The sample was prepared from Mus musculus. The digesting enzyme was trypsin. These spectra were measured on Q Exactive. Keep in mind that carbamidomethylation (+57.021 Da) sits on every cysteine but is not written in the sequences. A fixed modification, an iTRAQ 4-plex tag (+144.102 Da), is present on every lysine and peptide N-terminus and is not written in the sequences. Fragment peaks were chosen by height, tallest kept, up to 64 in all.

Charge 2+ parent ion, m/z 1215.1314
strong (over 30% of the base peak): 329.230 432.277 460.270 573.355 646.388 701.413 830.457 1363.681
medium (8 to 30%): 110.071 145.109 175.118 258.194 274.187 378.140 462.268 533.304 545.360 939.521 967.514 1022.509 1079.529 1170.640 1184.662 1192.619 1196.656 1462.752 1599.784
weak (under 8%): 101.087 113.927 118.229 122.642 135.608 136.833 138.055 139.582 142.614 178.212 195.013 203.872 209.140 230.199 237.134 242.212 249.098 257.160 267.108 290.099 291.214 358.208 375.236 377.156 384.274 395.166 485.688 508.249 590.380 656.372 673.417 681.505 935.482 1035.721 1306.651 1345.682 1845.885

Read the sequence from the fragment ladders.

The precursor is at m/z 1215.1314, its charge is 2+, and its neutral mass is 2428.248 Da.

Starting from water plus a proton (19.018), the y series reads from the C-terminus:
y1 175.118: +156.100 = R
y2 274.187: +99.069 = V
y3 375.236: +101.049 = T
y4 462.268: +87.032 = S
y5 533.304: +71.036 = A
y6 646.388: +113.084 = L/I
y 935.482: +289.094 = a gap, not read here
y 1022.509: +87.027 = S
y 1079.529: +57.020 = G
y 1192.619: +113.090 = L/I
y 1306.651: +114.032 = N
y 1363.681: +57.030 = G
y 1462.752: +99.071 = V
Remainder from the last y ion to MH+: 966.50 = a gap, not read here

b fragments, read from the N-terminus, starting with one proton (1.007):
b1 258.194: +257.187 = L/I with the terminal +144.10
b2 329.230: +71.036 = A
b3 460.270: +131.040 = M
b4 573.355: +113.085 = L/I
b5 701.413: +128.058 = Q
b6 830.457: +129.044 = E
b7 967.514: +137.057 = H

Reading, N- to C-terminus: LAMLQEHVGNLGS[gap 289.094]LASTVR (unresolved stretches are given as masses). Mass does not tell L from I, so L stands for either.

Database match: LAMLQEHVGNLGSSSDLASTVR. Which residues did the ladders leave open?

SSD accounts for the 289.094 gap (calc. 289.091).
Total: 2428.250 Da calculated, 2428.248 Da from the precursor.

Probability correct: 0.99
Interpreted peaks: immonium H = 110.071, cleaved tag = 145.109, y1+ = 175.118, int. HV-CO = 209.140, a1+ = 230.199, int. HV = 237.134, int. EH-H2O = 249.098, y2-NH3+ = 257.160, b1+ = 258.194, int. EH = 267.108, y2+ = 274.187, int. SSD = 290.099, b2+ = 329.230, y3-NH3+ = 358.208, y3+ = 375.236, int. QEH-H2O = 377.156, int. QEH = 395.166, a3+ = 432.277, b3+ = 460.270, y4+ = 462.268, int. LQEH = 508.249, y5+ = 533.304, a4+ = 545.360, b4+ = 573.355, y6+ = 646.388, a5+ = 673.417, b5+ = 701.413, b6+ = 830.457, y9+ = 935.482, a7+ = 939.521, b7+ = 967.514, y10+ = 1022.509, y11+ = 1079.529, y12+ = 1192.619, y13+ = 1306.651, y14-H2O+ = 1345.682, y14+ = 1363.681, y15+ = 1462.752